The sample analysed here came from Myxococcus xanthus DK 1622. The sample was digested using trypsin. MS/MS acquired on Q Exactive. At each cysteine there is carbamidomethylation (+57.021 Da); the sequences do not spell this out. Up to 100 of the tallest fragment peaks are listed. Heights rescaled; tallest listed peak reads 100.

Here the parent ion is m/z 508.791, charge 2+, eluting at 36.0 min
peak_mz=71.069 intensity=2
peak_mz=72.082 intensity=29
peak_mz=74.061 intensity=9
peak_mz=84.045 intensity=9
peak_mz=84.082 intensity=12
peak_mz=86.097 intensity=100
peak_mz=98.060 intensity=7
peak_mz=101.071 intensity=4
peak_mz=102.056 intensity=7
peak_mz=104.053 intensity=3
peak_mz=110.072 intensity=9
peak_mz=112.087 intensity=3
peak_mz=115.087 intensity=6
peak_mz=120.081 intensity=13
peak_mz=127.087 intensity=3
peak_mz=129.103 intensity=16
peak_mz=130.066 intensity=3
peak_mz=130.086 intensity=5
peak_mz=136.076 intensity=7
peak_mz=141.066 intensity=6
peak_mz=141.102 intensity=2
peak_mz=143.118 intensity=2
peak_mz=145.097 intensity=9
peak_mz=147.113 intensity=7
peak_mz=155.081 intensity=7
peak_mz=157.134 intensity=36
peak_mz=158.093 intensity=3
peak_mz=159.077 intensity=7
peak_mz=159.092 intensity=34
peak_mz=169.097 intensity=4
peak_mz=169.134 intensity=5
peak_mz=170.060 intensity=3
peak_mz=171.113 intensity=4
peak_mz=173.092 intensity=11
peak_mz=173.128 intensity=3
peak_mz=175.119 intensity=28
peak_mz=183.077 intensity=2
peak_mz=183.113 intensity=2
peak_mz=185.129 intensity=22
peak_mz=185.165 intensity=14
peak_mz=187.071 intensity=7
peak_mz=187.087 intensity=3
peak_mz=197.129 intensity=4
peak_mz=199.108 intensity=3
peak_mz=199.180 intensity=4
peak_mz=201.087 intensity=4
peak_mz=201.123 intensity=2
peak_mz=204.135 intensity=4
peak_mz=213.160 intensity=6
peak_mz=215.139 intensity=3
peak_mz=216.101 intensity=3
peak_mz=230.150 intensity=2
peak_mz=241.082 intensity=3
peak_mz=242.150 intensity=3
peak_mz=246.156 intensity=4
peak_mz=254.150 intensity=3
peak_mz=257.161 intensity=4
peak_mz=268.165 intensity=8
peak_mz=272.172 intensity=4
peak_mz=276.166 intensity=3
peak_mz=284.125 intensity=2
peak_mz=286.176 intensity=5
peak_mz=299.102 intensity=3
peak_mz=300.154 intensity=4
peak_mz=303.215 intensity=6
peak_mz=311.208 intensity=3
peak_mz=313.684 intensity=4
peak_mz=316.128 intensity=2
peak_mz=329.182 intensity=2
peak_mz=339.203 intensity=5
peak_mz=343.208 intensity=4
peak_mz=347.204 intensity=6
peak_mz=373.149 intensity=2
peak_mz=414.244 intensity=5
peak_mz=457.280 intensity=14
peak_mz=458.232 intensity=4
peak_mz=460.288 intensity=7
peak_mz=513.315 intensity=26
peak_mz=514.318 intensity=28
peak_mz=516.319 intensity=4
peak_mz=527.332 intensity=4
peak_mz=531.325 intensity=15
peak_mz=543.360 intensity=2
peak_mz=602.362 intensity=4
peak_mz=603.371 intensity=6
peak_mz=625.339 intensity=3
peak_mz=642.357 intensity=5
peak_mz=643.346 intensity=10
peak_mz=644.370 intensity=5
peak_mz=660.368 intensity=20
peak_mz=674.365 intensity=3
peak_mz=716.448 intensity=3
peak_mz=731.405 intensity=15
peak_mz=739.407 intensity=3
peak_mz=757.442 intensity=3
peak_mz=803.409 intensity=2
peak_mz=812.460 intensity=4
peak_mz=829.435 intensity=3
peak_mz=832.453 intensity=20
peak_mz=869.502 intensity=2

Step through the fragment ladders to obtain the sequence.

Precursor neutral mass is 1015.567 Da (m/z 508.791, charge state 2+).

y ladder, starting at 19.018 for water plus a proton, read from the C-terminus:
y1 175.119: +156.101 = R
y2 276.166: +101.047 = T
y3 347.204: +71.038 = A
y4 460.288: +113.084 = L/I
y5 531.325: +71.037 = A
y6 660.368: +129.043 = E
y7 731.405: +71.037 = A
y8 832.453: +101.048 = T
Beyond the last y ion, up to the whole peptide (MH+): 184.12 = a gap that may be A + L/I (this step gives no order)

b ladder, starting at 1.007 for a proton, read from the N-terminus:
b2 185.129: +184.122 = a gap that may be A + L/I (this step gives no order)
b3 286.176: +101.047 = T

These steps get as far as <gap 184.122>TAEALATR, leaving the gaps open. L is written for L/I.

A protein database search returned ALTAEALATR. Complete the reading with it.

- AL: calculated 184.121, observed 184.122
The peptide's calculated mass is 1015.566 Da.

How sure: 99%
Identified fragments:
mz,ion
86.097,imm(L/I)
157.134,a2
175.119,y1
513.315,y5-H2O
185.129,b2
660.368,y6
832.453,y8
531.325,y5
731.405,y7
173.092,internal-TA
643.346,y6-NH3
145.097,internal-TA-CO
84.045,imm(E-H2O)
74.061,imm(T)
268.165,b3-H2O
460.288,y4
155.081,internal-TA-H2O
102.056,imm(E)
347.204,y3
642.357,y6-H2O
339.203,b4-H2O
286.176,b3
197.129,internal-LT-H2O
257.161,y5-H2O++
201.087,internal-AE
158.093,y1-NH3
215.139,internal-LT
276.166,y2
112.087,imm(R-NH3)
183.077,internal-AE-H2O